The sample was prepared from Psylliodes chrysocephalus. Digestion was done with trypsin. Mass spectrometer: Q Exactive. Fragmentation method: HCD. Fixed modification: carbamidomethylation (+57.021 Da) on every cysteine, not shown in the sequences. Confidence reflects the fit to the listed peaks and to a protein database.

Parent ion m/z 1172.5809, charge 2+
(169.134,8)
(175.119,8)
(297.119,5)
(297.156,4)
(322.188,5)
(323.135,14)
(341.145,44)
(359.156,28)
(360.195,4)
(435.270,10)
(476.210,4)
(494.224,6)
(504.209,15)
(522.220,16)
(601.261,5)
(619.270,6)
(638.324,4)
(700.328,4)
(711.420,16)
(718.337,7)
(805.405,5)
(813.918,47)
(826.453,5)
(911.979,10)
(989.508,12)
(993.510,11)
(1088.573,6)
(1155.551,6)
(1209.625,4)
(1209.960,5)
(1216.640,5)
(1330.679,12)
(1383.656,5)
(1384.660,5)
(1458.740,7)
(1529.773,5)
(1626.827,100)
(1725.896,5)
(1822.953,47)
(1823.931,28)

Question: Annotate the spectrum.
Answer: 1626.827 is y13, 813.918 is y13(2+), 1822.953 is y15, 341.145 is b3-H2O, 359.156 is b3, 522.220 is b4, 711.420 is y5, 504.209 is b4-H2O, 989.508 is y7, 1330.679 is y10, 993.510 is y16(2+), 435.270 is y3, 911.979 is y15(2+), 175.119 is y1, 718.337 is b6, 1458.740 is y11, 1088.573 is y8, 619.270 is b5, 494.224 is a4, 1216.640 is y9, 1725.896 is y14, 805.405 is y13-NH3(2+), 322.188 is y2, 826.453 is y6, 1529.773 is y12, 601.261 is b5-H2O, 638.324 is int PAQNQV, 360.195 is int YPV, 700.328 is b6-H2O, 297.156 is int PAQ

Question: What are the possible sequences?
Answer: ETQYPVPAQNQVYDYILFR, probability 0.99

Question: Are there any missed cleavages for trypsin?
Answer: Missed sites: 0.